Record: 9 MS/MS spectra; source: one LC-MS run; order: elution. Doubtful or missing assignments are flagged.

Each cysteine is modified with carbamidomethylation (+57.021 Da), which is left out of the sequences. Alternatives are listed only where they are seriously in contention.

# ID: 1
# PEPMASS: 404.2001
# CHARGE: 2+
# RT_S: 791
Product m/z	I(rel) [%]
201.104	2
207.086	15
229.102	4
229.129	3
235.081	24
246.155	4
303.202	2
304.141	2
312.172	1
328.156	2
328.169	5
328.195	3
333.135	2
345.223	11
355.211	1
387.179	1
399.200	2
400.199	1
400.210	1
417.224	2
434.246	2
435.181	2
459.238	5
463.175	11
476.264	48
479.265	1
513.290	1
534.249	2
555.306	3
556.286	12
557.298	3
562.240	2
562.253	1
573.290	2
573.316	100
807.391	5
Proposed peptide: D(-h2o)HPMVAR
Confidence in the match: very likely, 90%
Calculated mass: 806.3857 Da
Error: -0.1 ppm
Protein's organism: Caulobacter vibrioides
Peak identities:
573.32 y5
476.26 y4
235.08 b2
207.09 a2
556.29 y5-NH3
345.22 y3
463.18 b4
459.24 y4-NH3
328.17 int. PMV
807.39 parent
246.16 y2
229.10 int. PM
229.13 y2-NH3
328.20 y3-NH3
201.10 int. PM-CO
534.25 a5
562.24 b5
435.18 a4
304.14 a3

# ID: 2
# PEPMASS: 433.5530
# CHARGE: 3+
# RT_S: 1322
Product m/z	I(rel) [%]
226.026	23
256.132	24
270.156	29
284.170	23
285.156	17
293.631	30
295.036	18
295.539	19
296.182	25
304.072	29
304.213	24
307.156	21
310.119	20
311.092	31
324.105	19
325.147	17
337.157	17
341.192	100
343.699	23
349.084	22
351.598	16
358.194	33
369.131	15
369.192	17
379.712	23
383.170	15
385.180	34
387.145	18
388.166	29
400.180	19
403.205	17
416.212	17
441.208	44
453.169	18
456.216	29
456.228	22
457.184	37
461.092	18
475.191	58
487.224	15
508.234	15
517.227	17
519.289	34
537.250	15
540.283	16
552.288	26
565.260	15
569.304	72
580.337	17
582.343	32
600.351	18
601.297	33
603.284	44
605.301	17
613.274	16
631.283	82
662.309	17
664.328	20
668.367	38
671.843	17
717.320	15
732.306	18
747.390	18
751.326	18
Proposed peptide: KDGSGWVLN(deam)GHK
Confidence in the match: likely, 65%
Peak identities:
341.19 y3
631.28 b6
569.30 y5
603.28 a6
668.37 y6
456.22 y4
284.17 y2
285.16 y5++
613.27 b6-H2O

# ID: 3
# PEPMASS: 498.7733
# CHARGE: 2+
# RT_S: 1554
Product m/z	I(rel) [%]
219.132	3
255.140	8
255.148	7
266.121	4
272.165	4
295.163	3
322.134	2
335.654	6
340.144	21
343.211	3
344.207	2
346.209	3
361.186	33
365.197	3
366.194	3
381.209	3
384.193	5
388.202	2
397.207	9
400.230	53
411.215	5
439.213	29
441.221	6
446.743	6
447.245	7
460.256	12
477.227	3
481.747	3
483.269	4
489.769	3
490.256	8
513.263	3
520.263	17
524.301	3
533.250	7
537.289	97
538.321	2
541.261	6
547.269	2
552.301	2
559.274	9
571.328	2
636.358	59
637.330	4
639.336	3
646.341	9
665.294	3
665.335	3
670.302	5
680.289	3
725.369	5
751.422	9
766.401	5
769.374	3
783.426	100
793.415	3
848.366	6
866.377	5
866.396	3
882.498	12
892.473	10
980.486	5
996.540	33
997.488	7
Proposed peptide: NVFVHGAPR
Confidence in the match: near certain, 99%
Calculated mass: 995.5301 Da
Error: +2.0 ppm
Protein's organism: Caulobacter vibrioides
Peak identities:
783.43 y7
537.29 y5
636.36 y6
400.23 y4
996.54 parent
361.19 b3
520.26 y5-NH3
882.50 y8
460.26 b4
490.26 parent-NH3++
255.15 y2-NH3
441.22 int. FVHG
766.40 y7-NH3
725.37 b7
483.27 int. VFVH
489.77 parent-H2O++
343.21 y3

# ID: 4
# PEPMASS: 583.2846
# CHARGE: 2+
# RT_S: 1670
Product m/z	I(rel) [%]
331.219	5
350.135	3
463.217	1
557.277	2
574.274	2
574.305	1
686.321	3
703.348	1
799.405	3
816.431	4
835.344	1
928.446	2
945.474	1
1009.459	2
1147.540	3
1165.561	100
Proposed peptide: GYELEQDRR
Confidence in the match: near certain, 99%
Calculated mass: 1164.5523 Da
Error: +2.0 ppm
Protein's organism: Caulobacter vibrioides
Peak identities:
1165.56 parent
331.22 y2
816.43 y6
686.32 y5-NH3
350.14 b3
799.41 y6-NH3
557.28 y4-NH3
574.27 parent-H2O++
928.45 y7-NH3
945.47 y7
835.34 b7
574.31 y4
703.35 y5
463.22 b4

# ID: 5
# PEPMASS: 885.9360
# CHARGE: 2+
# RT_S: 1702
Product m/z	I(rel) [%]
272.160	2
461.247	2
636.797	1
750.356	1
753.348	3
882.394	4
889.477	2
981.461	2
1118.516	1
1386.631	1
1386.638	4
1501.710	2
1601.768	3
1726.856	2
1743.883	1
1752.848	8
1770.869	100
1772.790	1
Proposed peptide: GITINT(-h2o)AHVEYETANR
Confidence in the match: very likely, 85%
Calculated mass: 1769.8697 Da
Error: -6.9 ppm
Protein's organism: Caulobacter vibrioides
Peak identities:
1770.87 parent
1386.64 y12
882.39 y7
753.35 y6
889.48 b9
272.16 b3
461.25 y4
981.46 y8
1118.52 y9
636.80 y11++
750.36 y13++

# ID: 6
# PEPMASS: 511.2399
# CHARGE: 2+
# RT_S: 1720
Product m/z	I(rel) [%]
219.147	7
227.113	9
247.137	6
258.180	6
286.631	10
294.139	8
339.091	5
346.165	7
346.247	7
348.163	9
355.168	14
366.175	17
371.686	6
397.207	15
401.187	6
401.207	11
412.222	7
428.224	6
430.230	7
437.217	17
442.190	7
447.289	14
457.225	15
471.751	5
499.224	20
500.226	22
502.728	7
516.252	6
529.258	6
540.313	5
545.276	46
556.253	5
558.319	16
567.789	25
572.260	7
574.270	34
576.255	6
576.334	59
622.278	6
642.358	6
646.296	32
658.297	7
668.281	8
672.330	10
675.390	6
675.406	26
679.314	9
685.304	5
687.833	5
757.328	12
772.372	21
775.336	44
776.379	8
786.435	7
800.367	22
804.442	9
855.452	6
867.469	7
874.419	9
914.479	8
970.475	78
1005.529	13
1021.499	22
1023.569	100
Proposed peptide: FVEFGSAGHA
Confidence in the match: near certain, 99%
Calculated mass: 1020.4665 Da
Error: -1.2 ppm
Protein's organism: Caulobacter vibrioides
Peak identities:
775.34 y8
646.30 y7
499.22 y6
355.17 y4
757.33 y8-H2O
227.11 y2
874.42 y9
219.15 a2
502.73 parent-NH3++

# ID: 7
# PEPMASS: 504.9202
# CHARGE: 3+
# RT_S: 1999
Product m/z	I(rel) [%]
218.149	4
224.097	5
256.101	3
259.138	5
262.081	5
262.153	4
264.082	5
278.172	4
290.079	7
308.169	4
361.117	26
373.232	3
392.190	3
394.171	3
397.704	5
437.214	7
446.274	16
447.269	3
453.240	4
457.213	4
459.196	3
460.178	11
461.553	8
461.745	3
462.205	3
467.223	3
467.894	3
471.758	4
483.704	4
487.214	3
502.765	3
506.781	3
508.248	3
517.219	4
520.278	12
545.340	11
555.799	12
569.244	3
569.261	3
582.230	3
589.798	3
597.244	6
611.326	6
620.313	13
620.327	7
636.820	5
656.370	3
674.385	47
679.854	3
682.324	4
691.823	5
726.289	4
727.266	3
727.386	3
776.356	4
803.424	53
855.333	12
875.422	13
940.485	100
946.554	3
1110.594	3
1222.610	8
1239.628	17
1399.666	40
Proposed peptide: LCEAVHEEVGLTR
Confidence in the match: near certain, 99%
Calculated mass: 1511.7402 Da
Error: -1.0 ppm
Protein's organism: Caulobacter vibrioides
Peak identities:
940.49 y8
803.42 y7
674.39 y6
1399.67 y12
361.12 int. CEA
1239.63 y11
446.27 y4
520.28 y9++
555.80 y10++
545.34 y5
1222.61 y11-NH3
437.21 int. EAVH
290.08 int. CE
620.33 y11++
691.82 y12-NH3++
259.14 y2-NH3
308.17 int. AVH
467.22 y12+++
461.75 y8-H2O++
656.37 y6-H2O
1110.59 y10

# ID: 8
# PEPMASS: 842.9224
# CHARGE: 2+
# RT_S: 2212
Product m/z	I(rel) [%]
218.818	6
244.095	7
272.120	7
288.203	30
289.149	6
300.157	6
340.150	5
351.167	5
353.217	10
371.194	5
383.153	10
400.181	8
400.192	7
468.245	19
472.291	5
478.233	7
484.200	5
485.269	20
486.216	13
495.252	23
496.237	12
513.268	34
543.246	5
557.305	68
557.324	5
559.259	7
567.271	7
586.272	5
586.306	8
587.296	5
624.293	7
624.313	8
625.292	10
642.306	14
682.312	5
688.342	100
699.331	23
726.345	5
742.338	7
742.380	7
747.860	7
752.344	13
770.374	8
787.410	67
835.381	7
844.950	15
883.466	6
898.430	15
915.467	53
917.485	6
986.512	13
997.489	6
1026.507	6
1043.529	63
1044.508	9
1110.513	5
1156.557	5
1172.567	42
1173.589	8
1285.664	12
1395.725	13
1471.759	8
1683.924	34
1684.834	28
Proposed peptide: GVDQLEGAQVMAT(-h2o)DLR
Confidence in the match: toss-up, 60%
Other possibilities: GVDQLEGAQVMATD(-h2o)LR (long shot, 30%)
Too few site-determining ions to place the modification firmly.
Protein's organism: Caulobacter vibrioides
Peak identities, assuming the first:
688.34 y6
557.31 y5
787.41 y7
1043.53 y10
915.47 y8
1172.57 y11
513.27 b5
288.20 y2
1684.83 parent
699.33 b7
495.25 b5-H2O
485.27 a5
898.43 b9
642.31 b6
1395.73 y13-H2O
486.22 int. DQLE
752.34 b8-H2O
986.51 y9
1285.66 y12
496.24 b5-NH3
625.29 b6-NH3
383.15 b4-NH3
400.18 b4
770.37 b8
272.12 b3
624.29 b6-H2O
244.10 int. DQ
997.49 b10
1026.51 y10-NH3
300.16 int. LEG
1110.51 b11-H2O
371.19 int. QLE
682.31 b7-NH3

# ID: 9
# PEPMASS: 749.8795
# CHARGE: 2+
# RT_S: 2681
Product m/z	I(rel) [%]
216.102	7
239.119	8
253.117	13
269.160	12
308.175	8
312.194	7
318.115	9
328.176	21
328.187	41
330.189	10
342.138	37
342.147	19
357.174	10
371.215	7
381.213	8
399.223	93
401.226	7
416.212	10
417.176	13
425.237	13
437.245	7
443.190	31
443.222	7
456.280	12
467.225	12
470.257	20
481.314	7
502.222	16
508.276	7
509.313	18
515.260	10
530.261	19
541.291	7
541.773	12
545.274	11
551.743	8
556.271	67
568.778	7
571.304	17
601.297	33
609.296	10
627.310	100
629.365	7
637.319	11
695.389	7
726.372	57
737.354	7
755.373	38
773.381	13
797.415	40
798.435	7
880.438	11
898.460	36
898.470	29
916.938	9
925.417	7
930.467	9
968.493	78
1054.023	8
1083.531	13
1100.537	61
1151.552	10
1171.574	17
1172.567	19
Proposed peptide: DVIAMATAVALTHDA
Confidence in the match: near certain, 99%
Calculated mass: 1497.7497 Da
Error: -3.5 ppm
Protein's organism: Caulobacter vibrioides
Peak identities:
627.31 y6
399.22 b4
556.27 y5
1100.54 y11
726.37 y7
328.19 b3
797.42 y8
755.37 b8-H2O
342.14 y3
898.46 y9
601.30 b6
443.19 y4
1172.57 y12 iso1
530.26 b5
1171.57 y12
773.38 b8
541.77 y11-H2O++
467.23 int. LTHD
880.44 y9-H2O
609.30 y6-H2O
381.21 b4-H2O

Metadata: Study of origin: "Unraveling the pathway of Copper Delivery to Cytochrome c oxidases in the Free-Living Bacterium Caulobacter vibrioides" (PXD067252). This one is from Caulobacter vibrioides NA1000. Sample details: strain: NA1000; material: whole cells. The sample was digested using trypsin. Acquired on timsTOF Pro.